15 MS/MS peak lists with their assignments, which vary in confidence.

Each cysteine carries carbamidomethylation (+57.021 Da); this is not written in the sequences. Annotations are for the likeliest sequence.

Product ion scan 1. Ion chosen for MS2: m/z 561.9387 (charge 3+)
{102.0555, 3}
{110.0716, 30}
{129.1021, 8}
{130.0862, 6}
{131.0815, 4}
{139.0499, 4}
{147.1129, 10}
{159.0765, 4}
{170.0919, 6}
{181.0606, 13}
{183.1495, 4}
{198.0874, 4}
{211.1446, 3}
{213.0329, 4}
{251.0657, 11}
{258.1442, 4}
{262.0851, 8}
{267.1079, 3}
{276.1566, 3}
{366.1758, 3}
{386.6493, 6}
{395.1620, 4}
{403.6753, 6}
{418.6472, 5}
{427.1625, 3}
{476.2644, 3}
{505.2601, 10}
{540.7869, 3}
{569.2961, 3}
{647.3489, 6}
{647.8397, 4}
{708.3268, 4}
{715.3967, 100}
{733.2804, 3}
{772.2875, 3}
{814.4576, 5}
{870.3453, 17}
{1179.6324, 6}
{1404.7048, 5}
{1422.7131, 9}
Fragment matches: 147.1129: y1 +K; 276.1566: y2 +E; 505.2601: y4 +TQ; 715.3967: y6 +PL; 814.4576: y7 +V; 476.2644: y8^2 +H; 540.7869: y9^2 +E; 1179.6324: y10 +V; 647.3489: y11^2 +N; 1422.7131: y12 +E; 262.0851: b2 +NM(ox); 733.2804: b6; 870.3453: b7 +H; 129.1021: y1-H2O; 130.0862: y1-NH3; 258.1442: y2-H2O; 1404.7048: y12-H2O; 198.0874: b2-CH4SO; 427.1625: b7-NH3^2; 183.1495: internal PL-CO; 211.1446: internal PL; 267.1079: internal EH; 366.1758: internal VEH; 102.0555: immonium E; 110.0716: immonium H
Candidate: NM(ox)ENVEHVPLTQEK
Certainty: high, 99%
Chemical formula: C70H114N20O26S; Error: +0.5 ppm; Backbone bonds with an ion: 10 of 13; Measured neutral mass: 1682.794 Da

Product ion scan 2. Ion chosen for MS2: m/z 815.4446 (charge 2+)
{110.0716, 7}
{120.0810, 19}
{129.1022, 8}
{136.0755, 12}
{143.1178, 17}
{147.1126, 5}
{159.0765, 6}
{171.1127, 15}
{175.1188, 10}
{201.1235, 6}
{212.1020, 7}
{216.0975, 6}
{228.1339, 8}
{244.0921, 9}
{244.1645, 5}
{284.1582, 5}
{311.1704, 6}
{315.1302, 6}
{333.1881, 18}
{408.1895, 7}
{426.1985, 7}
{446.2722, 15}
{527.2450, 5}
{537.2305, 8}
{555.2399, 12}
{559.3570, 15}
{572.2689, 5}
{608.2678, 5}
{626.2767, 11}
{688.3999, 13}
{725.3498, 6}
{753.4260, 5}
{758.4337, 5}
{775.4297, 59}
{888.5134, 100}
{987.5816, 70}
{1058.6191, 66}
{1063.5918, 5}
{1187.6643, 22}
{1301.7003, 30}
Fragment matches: 175.1188: y1 +R; 333.1881: y3 +GT; 446.2722: y4 +L; 559.3570: y5 +I; 688.3999: y6 +E; 775.4297: y7 +S; 888.5134: y8 +L; 987.5816: y9 +V; 1058.6191: y10 +A; 1187.6643: y11 +E; 1301.7003: y12 +N; 171.1127: b2 +GL; 228.1339: b3 +G; 572.2689: b6 +TNE; 311.1704: b4-H2O; 426.1985: b5-NH3; 555.2399: b6-NH3; 626.2767: b7-NH3; 725.3498: b8-NH3; 143.1178: a2; 159.0765: internal GT; 201.1235: internal LS; 216.0975: internal TN; 244.0921: internal NE; 315.1302: internal NEA
Candidate: GLGTNEAVLSEILGTR
Certainty: high, 99%
Chemical formula: C69H120N20O25; Error: +0.8 ppm; Backbone bonds with an ion: 13 of 15; Measured neutral mass: 1628.875 Da

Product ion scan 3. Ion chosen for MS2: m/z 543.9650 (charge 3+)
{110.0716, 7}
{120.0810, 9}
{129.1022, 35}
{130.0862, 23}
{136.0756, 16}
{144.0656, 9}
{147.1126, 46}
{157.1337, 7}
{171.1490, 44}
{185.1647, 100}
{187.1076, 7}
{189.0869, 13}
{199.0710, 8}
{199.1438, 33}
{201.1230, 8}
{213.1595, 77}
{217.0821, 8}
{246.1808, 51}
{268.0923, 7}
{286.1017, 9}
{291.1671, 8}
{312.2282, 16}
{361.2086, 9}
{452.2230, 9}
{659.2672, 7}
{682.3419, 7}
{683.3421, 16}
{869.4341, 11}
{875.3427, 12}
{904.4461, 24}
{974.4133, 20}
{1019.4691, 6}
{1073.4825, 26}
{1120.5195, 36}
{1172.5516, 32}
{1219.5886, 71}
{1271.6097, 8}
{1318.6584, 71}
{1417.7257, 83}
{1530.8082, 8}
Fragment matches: 147.1126: y1 +K; 246.1808: y2 +V; 361.2086: y3 +D; 904.4461: y8; 1019.4691: y9 +D; 1120.5195: y10 +T; 1219.5886: y11 +V; 1318.6584: y12 +V; 1417.7257: y13 +V; 1530.8082: y14 +L; 213.1595: b2 +VL; 312.2282: b3 +V; 129.1022: y1-H2O; 130.0862: y1-NH3; 185.1647: a2; 171.1490: internal VV-CO; 189.0869: internal TD-CO; 199.0710: internal TD-H2O; 199.1438: internal VV; 201.1230: internal VT; 217.0821: internal TD
Candidate: VLVVVTDGRSQDDVK
Certainty: high, 99%
Chemical formula: C69H120N20O25; Error: -0.1 ppm; Backbone bonds with an ion: 10 of 14; Measured neutral mass: 1628.873 Da

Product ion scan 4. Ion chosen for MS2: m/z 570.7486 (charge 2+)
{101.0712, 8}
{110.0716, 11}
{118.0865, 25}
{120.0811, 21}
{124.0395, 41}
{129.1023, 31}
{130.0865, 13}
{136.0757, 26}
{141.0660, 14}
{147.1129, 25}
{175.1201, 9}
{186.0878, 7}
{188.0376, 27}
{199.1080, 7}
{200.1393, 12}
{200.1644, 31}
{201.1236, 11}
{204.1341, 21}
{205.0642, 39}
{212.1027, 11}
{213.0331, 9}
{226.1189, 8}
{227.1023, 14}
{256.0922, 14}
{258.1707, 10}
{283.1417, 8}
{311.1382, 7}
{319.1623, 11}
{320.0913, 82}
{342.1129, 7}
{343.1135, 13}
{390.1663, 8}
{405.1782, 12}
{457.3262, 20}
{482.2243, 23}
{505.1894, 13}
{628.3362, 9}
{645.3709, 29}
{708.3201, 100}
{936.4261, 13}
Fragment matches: 147.1129: y1 +K; 204.1341: y2 +G; 319.1623: y3 +D; 482.2243: y4 +Y; 708.3201: y6 +PE; 936.4261: y8 +DI; 205.0642: b2 +GM(ox); 320.0913: b3 +D; 129.1023: y1-H2O; 130.0865: y1-NH3; 141.0660: b2-CH4SO; 256.0922: b3-CH4SO; 199.1080: internal PE-CO; 227.1023: internal PE; 390.1663: internal PEY; 505.1894: internal PEYD; 136.0757: immonium Y
Candidate: GM(ox)DIPEYDGK
Certainty: high, 99%
Chemical formula: C48H73N11O19S; Error: +1.9 ppm; Backbone bonds with an ion: 7 of 9; Measured neutral mass: 1139.483 Da

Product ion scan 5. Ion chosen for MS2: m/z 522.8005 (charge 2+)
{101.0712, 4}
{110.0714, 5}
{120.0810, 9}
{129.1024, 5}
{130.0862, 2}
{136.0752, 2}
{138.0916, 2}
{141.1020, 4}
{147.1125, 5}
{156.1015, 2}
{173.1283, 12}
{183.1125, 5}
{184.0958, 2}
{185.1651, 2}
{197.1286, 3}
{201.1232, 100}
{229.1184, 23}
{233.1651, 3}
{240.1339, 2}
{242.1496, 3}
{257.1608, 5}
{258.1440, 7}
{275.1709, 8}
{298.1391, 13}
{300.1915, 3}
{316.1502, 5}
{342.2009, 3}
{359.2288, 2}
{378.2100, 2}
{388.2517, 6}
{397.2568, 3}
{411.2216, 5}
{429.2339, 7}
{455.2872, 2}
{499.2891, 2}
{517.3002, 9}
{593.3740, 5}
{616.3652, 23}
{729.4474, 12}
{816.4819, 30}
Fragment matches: 147.1125: y1 +K; 275.1709: y2 +Q; 388.2517: y3 +I; 517.3002: y4 +E; 616.3652: y5 +V; 729.4474: y6 +L; 816.4819: y7 +S; 229.1184: b2 +DL; 316.1502: b3 +S; 429.2339: b4 +L; 129.1024: y1-H2O; 130.0862: y1-NH3; 257.1608: y2-H2O; 258.1440: y2-NH3; 499.2891: y4-H2O; 298.1391: b3-H2O; 411.2216: b4-H2O; 201.1232: a2; 242.1496: internal IQ; 300.1915: internal SLV; 342.2009: internal LVE; 455.2872: internal LVEI; 101.0712: immonium Q
Candidate: DLSLVEIQK
Certainty: high, 99%
Chemical formula: C46H81N11O16; Error: +0.2 ppm; Backbone bonds with an ion: 7 of 8; Measured neutral mass: 1043.586 Da

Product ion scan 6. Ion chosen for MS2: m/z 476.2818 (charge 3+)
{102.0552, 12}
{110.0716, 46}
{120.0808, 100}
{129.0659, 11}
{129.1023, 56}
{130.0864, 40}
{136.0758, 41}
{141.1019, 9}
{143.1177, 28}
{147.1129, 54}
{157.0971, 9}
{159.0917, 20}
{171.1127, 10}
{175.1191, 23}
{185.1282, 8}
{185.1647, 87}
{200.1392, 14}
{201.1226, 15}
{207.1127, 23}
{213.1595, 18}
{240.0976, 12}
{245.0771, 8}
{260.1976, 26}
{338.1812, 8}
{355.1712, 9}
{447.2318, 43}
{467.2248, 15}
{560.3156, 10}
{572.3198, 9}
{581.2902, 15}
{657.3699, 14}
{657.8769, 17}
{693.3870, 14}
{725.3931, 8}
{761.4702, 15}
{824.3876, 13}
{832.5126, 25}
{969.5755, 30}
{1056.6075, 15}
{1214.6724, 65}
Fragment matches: 147.1129: y1 +K; 260.1976: y2 +L; 761.4702: y7; 832.5126: y8 +A; 969.5755: y9 +H; 1056.6075: y10 +S; 572.3198: y11^2 +S; 1214.6724: y12 +A; 657.3699: y13^2 +V; 213.1595: b2 +IV; 129.1023: y1-H2O; 130.0864: y1-NH3; 185.1647: a2; 143.1177: internal VA-CO; 171.1127: internal VA; 201.1226: internal VT; 110.0716: immonium H; 657.8769: y13^2 iso1
Candidate: IVASSHATSVTLLK
Certainty: high, 99%
Chemical formula: C63H111N17O20; Error: +3.1 ppm; Backbone bonds with an ion: 9 of 13; Measured neutral mass: 1425.824 Da

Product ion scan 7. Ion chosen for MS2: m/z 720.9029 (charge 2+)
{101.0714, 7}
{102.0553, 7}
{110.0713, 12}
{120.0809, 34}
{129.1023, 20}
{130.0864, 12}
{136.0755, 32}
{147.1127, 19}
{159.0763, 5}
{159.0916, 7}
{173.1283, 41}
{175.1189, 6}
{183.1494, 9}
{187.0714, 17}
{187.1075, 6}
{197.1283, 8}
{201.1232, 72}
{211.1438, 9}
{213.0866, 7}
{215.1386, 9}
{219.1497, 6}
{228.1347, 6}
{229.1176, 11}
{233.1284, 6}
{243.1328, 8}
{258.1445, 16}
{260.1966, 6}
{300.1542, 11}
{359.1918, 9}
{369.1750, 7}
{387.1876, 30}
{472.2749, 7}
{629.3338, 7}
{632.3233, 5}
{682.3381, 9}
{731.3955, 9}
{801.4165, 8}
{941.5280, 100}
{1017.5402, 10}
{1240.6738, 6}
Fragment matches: 147.1127: y1 +K; 260.1966: y2 +L; 632.3233: y5 +ENE; 731.3955: y6 +V; 941.5280: y8 +PI; 1240.6738: y11 +GEI; 201.1232: b2 +SL; 258.1445: b3 +G; 387.1876: b4 +E; 129.1023: y1-H2O; 130.0864: y1-NH3; 369.1750: b4-H2O; 173.1283: a2; 359.1918: a4; 159.0763: internal GE-CO; 183.1494: internal IP-CO; 187.0714: internal GE; 211.1438: internal IP; 215.1386: internal EI-CO; 229.1176: internal VE; 243.1328: internal EI; 300.1542: internal LGE; 682.3381: internal PIVENE; 102.0553: immonium E
Candidate: SLGEIPIVENELK
Certainty: high, 99%
Chemical formula: C64H109N15O22; Error: +2.8 ppm; Backbone bonds with an ion: 8 of 12; Measured neutral mass: 1439.791 Da

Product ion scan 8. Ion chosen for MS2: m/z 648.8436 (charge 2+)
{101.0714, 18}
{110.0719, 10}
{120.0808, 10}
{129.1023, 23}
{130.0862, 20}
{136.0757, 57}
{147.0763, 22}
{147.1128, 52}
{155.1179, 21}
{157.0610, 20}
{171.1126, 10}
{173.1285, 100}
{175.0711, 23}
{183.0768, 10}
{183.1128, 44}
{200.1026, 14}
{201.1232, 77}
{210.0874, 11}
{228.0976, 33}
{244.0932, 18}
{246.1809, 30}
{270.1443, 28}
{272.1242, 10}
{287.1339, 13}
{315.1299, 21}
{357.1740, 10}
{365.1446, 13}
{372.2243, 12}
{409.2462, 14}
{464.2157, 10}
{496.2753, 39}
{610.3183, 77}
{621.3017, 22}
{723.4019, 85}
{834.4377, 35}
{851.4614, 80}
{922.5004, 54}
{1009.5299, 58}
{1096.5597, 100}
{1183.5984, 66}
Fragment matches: 147.1128: y1 +K; 246.1809: y2 +V; 409.2462: y3 +Y; 496.2753: y4 +S; 610.3183: y5 +N; 723.4019: y6 +I; 851.4614: y7 +Q; 922.5004: y8 +A; 1009.5299: y9 +S; 1096.5597: y10 +S; 1183.5984: y11 +S; 201.1232: b2 +LS; 129.1023: y1-H2O; 130.0862: y1-NH3; 834.4377: y7-NH3; 183.1128: b2-H2O; 270.1443: b3-H2O; 357.1740: b4-H2O; 173.1285: a2; 147.0763: internal SS-CO; 157.0610: internal SS-H2O; 175.0711: internal SS; 200.1026: internal AQ; 287.1339: internal SAQ; 365.1446: internal NSY; 464.2157: internal NSYV; 101.0714: immonium Q; 136.0757: immonium Y
Candidate: LSSSAQINSYVK
Certainty: high, 99%
Chemical formula: C56H93N15O20; Error: +0.4 ppm; Backbone bonds with an ion: 11 of 11; Measured neutral mass: 1295.673 Da

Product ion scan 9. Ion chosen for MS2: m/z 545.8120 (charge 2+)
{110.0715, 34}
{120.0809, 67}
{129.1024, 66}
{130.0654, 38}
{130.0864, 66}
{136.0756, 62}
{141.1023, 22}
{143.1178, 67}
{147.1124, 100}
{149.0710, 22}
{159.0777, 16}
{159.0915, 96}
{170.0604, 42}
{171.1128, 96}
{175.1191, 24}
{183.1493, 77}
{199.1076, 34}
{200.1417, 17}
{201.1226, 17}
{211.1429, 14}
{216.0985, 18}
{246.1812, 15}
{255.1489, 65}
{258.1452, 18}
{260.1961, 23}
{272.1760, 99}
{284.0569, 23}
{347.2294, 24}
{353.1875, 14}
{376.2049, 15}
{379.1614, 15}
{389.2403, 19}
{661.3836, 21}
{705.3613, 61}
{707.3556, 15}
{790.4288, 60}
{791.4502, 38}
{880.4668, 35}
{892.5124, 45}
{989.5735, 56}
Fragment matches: 147.1124: y1 +K; 246.1812: y2 +V; 892.5124: y8; 989.5735: y9 +P; 199.1076: b2 +TP; 129.1024: y1-H2O; 130.0864: y1-NH3; 171.1128: a2
Candidate: TPTTSLLMVK
Certainty: fairly high, 90%
Chemical formula: C48H87N11O15S; Error: -0.9 ppm; Backbone bonds with an ion: 4 of 9; Measured neutral mass: 1089.609 Da

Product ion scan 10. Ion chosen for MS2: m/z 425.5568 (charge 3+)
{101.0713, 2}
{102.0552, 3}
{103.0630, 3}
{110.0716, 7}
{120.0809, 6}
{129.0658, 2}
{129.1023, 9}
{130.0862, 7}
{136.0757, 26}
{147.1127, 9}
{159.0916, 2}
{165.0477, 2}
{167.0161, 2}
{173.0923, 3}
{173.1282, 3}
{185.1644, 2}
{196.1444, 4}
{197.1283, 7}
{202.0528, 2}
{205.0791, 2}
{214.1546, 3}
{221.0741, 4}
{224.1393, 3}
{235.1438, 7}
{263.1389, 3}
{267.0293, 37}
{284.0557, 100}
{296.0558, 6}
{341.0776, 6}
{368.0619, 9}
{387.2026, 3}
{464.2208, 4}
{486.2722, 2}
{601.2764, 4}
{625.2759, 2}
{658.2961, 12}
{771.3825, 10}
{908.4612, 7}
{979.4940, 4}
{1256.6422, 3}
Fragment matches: 147.1127: y1 +K; 464.2208: y4 +DAM; 601.2764: y5 +H; 658.2961: y6 +G; 771.3825: y7 +L; 129.1023: y1-H2O; 130.0862: y1-NH3; 224.1393: b2-H2O; 387.2026: b3-H2O; 486.2722: b4-H2O; 908.4612: b8-H2O; 979.4940: b9-H2O; 101.0713: a1; 214.1546: a2; 110.0716: immonium H; 136.0757: immonium Y
Candidate: QLYVLGHDAMK
Certainty: high, 99%
Chemical formula: C57H91N15O16S; Error: -0.3 ppm; Backbone bonds with an ion: 5 of 10; Measured neutral mass: 1273.649 Da

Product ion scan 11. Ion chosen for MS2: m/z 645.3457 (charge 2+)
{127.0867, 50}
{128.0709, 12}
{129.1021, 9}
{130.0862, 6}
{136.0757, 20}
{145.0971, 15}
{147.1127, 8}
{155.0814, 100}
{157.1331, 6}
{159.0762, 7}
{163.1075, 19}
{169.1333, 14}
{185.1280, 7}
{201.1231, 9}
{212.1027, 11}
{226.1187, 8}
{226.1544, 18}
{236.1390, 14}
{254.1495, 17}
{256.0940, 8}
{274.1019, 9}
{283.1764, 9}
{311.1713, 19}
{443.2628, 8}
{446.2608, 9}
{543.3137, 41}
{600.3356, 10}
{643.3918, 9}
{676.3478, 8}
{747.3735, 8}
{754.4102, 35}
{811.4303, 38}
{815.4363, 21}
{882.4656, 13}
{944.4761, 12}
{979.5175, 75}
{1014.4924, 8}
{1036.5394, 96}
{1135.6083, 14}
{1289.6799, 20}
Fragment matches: 147.1127: y1 +K; 979.5175: y11; 1135.6083: y12 +R; 155.0814: b2 +GP; 129.1021: y1-H2O; 130.0862: y1-NH3; 127.0867: a2; 1289.6799: prec
Candidate: GPRGGGSLSSSSLK
Certainty: low, 60%
Measured neutral mass: 1288.677 Da

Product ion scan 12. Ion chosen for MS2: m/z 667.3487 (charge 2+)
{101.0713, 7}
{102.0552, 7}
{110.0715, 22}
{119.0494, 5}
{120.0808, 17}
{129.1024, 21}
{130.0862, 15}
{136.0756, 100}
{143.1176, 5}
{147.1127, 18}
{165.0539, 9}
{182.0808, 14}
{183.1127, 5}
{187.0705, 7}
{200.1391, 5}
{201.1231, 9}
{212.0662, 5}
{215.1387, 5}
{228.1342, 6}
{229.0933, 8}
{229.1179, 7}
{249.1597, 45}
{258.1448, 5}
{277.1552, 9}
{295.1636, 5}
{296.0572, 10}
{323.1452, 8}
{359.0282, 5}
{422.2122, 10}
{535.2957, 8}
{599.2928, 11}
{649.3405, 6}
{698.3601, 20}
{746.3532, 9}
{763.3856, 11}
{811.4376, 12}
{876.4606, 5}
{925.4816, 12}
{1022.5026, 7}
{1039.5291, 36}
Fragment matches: 182.0808: y1 +Y; 295.1636: y2 +L; 277.1552: b2 +YI; 599.2928: b5 +ANH; 698.3601: b6 +V; 811.4376: b7 +L; 925.4816: b8 +N; 1039.5291: b9 +N; 1022.5026: b9-NH3; 249.1597: a2; 200.1391: internal LN-CO; 228.1342: internal LN; 229.0933: internal NN; 323.1452: internal ANH; 422.2122: internal ANHV; 110.0715: immonium H; 136.0756: immonium Y
Candidate: YIANHVLNNLY
Certainty: high, 99%
Chemical formula: C62H92N16O17; Error: +0.2 ppm; Backbone bonds with an ion: 7 of 10; Measured neutral mass: 1332.683 Da

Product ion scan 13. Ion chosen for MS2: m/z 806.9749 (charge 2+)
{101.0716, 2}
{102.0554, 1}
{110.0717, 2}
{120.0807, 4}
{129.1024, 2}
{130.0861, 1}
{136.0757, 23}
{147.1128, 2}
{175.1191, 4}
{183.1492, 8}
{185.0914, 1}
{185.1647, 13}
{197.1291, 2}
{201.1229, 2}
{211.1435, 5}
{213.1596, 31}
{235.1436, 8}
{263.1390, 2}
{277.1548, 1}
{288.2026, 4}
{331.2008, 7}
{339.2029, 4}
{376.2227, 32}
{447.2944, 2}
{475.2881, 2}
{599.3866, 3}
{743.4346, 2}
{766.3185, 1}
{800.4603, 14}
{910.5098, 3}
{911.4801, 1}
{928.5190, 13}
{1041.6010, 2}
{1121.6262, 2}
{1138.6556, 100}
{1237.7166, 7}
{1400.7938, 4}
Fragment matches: 175.1191: y1 +R; 288.2026: y2 +L; 599.3866: y5 +PLT; 743.4346: y7 +GS; 800.4603: y8 +G; 928.5190: y9 +Q; 1041.6010: y10 +I; 1138.6556: y11 +P; 1237.7166: y12 +V; 1400.7938: y13 +Y; 213.1596: b2 +VI; 376.2227: b3 +Y; 475.2881: b4 +V; 1121.6262: y11-NH3; 910.5098: b9-NH3; 185.1647: a2; 447.2944: a4; 183.1492: internal PI-CO; 185.0914: internal SP; 197.1291: internal VP; 211.1435: internal PI; 235.1436: internal YV-CO; 263.1390: internal YV; 277.1548: internal IY; 339.2029: internal PIQ; 101.0716: immonium Q; 136.0757: immonium Y
Candidate: VIYVPIQGGSPLTLR
Certainty: high, 99%
Chemical formula: C75H125N19O20; Error: +0.3 ppm; Backbone bonds with an ion: 10 of 14; Measured neutral mass: 1611.935 Da

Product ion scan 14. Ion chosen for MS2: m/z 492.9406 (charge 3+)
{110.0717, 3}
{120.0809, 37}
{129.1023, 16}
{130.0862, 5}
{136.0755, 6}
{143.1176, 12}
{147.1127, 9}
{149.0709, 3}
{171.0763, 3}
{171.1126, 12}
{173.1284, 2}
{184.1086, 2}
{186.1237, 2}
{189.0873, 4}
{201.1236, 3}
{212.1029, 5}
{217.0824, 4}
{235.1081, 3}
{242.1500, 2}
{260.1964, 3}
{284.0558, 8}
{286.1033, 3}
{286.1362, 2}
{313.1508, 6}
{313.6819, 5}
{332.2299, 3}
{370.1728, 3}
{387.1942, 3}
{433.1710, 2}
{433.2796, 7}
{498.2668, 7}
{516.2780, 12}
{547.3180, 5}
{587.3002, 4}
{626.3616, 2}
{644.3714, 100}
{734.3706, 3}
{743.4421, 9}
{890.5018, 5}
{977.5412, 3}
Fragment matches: 147.1127: y1 +K; 332.2299: y3 +GK; 433.2796: y4 +T; 547.3180: y5 +N; 644.3714: y6 +P; 743.4421: y7 +V; 890.5018: y8 +F; 977.5412: y9 +S; 171.1126: b2 +LG; 587.3002: b6; 734.3706: b7 +F; 129.1023: y1-H2O; 130.0862: y1-NH3; 626.3616: y6-H2O; 313.6819: y6-H2O^2; 143.1176: a2; 171.0763: internal TS-H2O; 184.1086: internal PN-CO; 186.1237: internal GK; 189.0873: internal TS; 212.1029: internal PN; 217.0824: internal DT; 235.1081: internal SF; 313.1508: internal PNT; 370.1728: internal PNTG; 498.2668: internal PNTGK; 120.0809: immonium F
Candidate: LGLDTSFVPNTGKK
Certainty: medium, 80%
Also possible: VALDTSFVPNTGKK (very low, 15%)
Measured neutral mass: 1475.800 Da

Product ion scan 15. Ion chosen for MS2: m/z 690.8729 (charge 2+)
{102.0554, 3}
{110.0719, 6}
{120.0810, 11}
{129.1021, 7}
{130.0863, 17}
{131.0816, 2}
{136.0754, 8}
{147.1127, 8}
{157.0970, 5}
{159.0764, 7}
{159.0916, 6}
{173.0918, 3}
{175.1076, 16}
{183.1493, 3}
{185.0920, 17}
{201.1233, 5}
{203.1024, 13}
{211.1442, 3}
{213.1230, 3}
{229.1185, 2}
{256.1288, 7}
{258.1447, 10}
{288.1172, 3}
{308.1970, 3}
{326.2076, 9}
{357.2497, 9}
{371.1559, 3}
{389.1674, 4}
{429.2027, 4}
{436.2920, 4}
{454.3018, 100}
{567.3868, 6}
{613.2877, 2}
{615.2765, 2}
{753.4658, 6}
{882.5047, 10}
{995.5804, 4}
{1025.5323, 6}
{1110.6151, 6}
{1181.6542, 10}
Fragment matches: 147.1127: y1 +K; 159.0764: b2 +SA; 258.1447: b3 +V; 129.1021: y1-H2O; 130.0863: y1-NH3; 131.0816: a2; 120.0810: immonium F
Candidate: SAVVSFLSDIQSK
Certainty: fairly high, 90%
Chemical formula: C61H101N15O21; Error: +1.2 ppm; Backbone bonds with an ion: 3 of 12; Measured neutral mass: 1379.731 Da

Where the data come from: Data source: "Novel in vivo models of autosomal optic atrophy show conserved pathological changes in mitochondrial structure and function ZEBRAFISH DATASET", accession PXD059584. Sample organism: Danio rerio. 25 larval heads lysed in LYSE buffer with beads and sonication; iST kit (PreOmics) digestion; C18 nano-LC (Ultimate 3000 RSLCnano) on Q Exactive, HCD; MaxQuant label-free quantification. Enzymatic digestion was performed using trypsin. Acquisition instrument: Q Exactive. Peaks come from MaxQuant's processed lists, in which most multiply charged fragments are given as 1+.